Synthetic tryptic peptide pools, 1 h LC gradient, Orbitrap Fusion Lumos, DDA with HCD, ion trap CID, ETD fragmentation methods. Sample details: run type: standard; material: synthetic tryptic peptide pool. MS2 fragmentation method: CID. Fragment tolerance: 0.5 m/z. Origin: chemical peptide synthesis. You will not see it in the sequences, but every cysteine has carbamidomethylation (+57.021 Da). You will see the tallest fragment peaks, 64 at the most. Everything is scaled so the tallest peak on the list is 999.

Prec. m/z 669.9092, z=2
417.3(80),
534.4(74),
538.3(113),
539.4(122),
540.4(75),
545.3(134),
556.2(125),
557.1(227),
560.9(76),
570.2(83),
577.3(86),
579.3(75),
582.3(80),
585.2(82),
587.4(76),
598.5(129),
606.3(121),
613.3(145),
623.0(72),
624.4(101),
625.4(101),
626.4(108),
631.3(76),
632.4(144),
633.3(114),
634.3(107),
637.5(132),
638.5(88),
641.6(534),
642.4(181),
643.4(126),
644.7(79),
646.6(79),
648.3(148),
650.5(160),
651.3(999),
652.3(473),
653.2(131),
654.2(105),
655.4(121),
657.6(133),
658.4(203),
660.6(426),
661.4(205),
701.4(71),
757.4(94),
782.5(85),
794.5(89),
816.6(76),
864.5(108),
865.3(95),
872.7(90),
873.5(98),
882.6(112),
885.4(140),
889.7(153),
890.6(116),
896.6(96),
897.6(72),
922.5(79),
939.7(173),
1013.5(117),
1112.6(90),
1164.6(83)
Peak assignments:
ion	m/z
y3 +ELR	417.3
y4 +Q	545.3
y5 +L	658.4
y6 +V	757.4
y7 +Q	885.4
y8 +Q	1013.5
y9 +V	1112.6
y9 2+	557.1
b5	582.3
b7 +VL	794.5
b8 +Q	922.5
b10 +EL	1164.6
p-H2O 2+	660.6
Putative IDs: {"LIVQQVLQELR": "99%"}
Chemical formula: C60H107N17O17 | Precursor error: +0.6 ppm | Intensity explained: 20% | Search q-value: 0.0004 | Termini: one end was not made by the enzyme | Order not fixed by the main ion series: E9-L10